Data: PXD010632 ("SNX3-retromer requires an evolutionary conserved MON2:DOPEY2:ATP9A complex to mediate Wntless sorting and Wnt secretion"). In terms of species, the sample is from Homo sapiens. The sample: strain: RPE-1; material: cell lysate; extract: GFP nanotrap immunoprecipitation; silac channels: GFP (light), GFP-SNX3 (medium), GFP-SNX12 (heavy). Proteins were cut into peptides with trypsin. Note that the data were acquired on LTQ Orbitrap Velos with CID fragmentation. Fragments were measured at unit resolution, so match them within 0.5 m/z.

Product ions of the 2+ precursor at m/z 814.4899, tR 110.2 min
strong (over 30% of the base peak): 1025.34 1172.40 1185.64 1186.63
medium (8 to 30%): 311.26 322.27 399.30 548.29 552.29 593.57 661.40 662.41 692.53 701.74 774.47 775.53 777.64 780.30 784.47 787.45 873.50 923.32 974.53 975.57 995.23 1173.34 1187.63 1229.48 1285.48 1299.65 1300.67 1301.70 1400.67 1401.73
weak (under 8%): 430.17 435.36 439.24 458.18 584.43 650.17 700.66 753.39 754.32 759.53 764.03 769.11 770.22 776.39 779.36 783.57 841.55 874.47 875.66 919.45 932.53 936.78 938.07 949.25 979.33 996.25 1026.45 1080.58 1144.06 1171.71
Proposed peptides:
1. NLTNPNTVIILIGNK(+4) - high
Chemical formula: C72H122[2H]4N20O22
Error: +2.8 ppm
Intensity explained: 36%
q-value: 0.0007
Protein match: Ras-related protein Rab-14 (RAB14, P61106)
Protein positions: 111-125
Species: Homo sapiens
Residues whose order the peaks leave open: N1-L2, P5-N6, I12-K15
Annotation:
  322.27 y3 or y6-H2O++
  435.36 y4
  548.29 y5
  584.43 y11-H2O++
  593.57 y11++
  661.40 y6
  774.47 y7
  873.50 y8
  874.47 y8 isotope
  974.53 y9
  1080.58 b10
  1185.64 y11
  1186.63 y11 isotope
  1299.65 y12
  1400.67 y13
  1401.73 y13 isotope